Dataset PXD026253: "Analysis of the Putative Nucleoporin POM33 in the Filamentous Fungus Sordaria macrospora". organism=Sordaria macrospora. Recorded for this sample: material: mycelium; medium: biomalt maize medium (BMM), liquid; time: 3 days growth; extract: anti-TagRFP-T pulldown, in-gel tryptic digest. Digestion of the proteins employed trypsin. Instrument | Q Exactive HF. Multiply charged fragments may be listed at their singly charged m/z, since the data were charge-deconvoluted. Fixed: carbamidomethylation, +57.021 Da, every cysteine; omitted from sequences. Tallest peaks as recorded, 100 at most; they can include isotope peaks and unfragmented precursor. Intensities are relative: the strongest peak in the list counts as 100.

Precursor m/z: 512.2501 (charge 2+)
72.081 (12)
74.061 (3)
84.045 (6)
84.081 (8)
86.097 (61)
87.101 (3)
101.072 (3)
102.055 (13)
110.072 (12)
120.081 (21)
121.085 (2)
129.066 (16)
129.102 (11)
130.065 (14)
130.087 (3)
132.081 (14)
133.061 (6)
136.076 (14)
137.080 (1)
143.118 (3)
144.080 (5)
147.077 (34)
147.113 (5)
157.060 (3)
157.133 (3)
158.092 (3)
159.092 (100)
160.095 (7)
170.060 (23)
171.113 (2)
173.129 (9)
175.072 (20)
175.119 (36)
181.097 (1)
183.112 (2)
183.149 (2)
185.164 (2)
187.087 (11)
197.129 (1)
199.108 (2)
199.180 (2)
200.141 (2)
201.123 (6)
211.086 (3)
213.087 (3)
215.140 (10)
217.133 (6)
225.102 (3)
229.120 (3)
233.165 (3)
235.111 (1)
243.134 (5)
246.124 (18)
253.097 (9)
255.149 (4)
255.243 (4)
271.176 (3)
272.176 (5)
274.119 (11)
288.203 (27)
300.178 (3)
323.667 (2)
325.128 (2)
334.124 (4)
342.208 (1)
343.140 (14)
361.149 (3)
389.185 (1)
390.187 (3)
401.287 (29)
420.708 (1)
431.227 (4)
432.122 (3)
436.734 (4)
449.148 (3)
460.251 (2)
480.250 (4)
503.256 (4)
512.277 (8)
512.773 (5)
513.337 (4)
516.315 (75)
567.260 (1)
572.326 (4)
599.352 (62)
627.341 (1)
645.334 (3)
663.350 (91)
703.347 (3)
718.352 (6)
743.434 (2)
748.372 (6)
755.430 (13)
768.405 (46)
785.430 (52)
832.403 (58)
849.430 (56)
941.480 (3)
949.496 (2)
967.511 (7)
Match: SSWM(ox)DLLR, high
Modifications: oxidation on M4
Chemical formula: C44H70N12O14S
Matched intensity: 65%
Cleavages seen: 6 of 7
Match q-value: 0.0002
Protein: Major facilitator superfamily (MFS) profile domain-containing protein (SMACR_09292, A0A8S9A3P3)
Location: 274-281
Taxon: Sordaria macrospora
Measured neutral mass: 1022.486 Da
Ions assigned:
imm. L/I 86.10
imm. L/I isotope 87.10
a2 147.08
b2-H2O 157.06
y1-NH3 158.09
imm. W 159.09
imm. W isotope 160.10
b2 175.07
y1 175.12
int DL-CO 201.12
int DL 229.12
int SW-CO 246.12
y2-NH3 271.18
int SW 274.12
y2 288.20
y5-NH3²⁺ 323.67
int WM(ox) 334.12
b3-H2O 343.14
b3 361.15
y3 401.29
int WM(ox)D 449.15
p-CH4SO²⁺ 480.25
y4 516.32
y5-CH4SO 599.35
y5-H2O 645.33
y5 663.35
y6-CH4SO 785.43
y6-NH3 832.40
y6 849.43